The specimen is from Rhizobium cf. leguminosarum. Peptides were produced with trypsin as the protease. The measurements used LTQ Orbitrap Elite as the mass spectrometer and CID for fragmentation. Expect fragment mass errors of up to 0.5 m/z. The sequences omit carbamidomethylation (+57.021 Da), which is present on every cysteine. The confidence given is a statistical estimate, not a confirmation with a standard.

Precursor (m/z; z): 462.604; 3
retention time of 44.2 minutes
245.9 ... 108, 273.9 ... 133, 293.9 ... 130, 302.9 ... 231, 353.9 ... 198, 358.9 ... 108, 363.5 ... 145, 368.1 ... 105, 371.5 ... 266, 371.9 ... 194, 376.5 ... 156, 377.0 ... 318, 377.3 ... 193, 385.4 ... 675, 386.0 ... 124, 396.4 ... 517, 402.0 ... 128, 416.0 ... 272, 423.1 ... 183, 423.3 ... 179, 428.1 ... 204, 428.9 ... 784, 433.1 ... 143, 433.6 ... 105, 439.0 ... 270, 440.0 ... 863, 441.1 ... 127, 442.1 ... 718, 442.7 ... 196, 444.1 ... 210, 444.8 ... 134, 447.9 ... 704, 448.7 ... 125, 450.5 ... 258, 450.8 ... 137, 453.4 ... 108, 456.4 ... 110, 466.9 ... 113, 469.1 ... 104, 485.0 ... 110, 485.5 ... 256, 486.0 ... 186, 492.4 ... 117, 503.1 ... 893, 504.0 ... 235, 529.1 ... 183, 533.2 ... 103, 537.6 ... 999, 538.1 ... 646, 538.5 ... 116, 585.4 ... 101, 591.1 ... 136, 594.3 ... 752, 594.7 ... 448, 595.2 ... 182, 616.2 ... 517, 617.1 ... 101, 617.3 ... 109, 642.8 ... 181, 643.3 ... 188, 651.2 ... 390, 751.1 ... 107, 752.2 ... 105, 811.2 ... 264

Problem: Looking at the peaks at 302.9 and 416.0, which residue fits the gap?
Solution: The gap comes to 113.1. The residue that fits is leucine or isoleucine (L/I), residue mass 113.1.

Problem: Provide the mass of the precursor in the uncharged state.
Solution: The m/z less the proton mass (1.00728), all multiplied by 3, is 1384.790 Da.

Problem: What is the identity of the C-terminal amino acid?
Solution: Arginine, symbol R.

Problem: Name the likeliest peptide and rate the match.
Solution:
- TPLHALHLSLGAR: 99%

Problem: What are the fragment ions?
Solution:
245.9  y2
302.9  y3
377.0  y7^2+
385.4  b7^2+
416.0  y4
428.9  y12^3+
442.1  b8^2+
469.1  y9^2+
485.5  b9^2+
503.1  y5
504.0  y5 13C
537.6  y10^2+
594.3  y11^2+
616.2  y6
617.1  y6 13C
642.8  y12^2+

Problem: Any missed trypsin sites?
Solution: Zero missed sites.

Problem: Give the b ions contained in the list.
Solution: b7, b8 and b9.

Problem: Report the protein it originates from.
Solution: aminomethyltransferase (gcvT, A0A154IBJ6, Rhizobium leguminosarum), residues 10 to 22; the same sequence is also encoded elsewhere (other genes: 2).